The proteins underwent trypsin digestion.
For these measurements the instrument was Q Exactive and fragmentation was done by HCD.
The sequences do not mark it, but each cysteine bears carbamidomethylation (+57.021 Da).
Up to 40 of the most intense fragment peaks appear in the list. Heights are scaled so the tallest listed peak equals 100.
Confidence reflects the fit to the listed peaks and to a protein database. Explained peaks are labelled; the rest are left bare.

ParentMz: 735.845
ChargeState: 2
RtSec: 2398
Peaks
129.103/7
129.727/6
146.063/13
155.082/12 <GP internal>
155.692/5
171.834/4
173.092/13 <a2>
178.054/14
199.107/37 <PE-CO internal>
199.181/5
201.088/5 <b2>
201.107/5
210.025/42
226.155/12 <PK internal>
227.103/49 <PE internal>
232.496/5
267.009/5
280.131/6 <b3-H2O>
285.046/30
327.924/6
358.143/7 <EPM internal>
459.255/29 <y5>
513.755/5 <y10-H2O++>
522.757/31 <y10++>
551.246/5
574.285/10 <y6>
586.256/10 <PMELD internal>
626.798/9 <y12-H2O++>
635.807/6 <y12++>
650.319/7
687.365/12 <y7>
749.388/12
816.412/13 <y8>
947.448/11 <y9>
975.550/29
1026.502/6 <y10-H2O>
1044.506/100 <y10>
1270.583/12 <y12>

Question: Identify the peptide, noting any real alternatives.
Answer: EAPEPMELDGPKGT
Confidence: firm

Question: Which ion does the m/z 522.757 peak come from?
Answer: For m/z 522.757, the assignment is y10++: the last 10 residues (PMELDGPKGT), charge 2+.

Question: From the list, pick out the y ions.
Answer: y5, y6, y7, y8, y9, y10 and y12.

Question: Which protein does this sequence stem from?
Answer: Signal transducer and activator of transcription 1-alpha/beta (STAT1, P42224), residues 686 to 699.

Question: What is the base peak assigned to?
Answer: The signal at m/z 1044.506 corresponds to y10, namely the last 10 residues (PMELDGPKGT), charge 1+.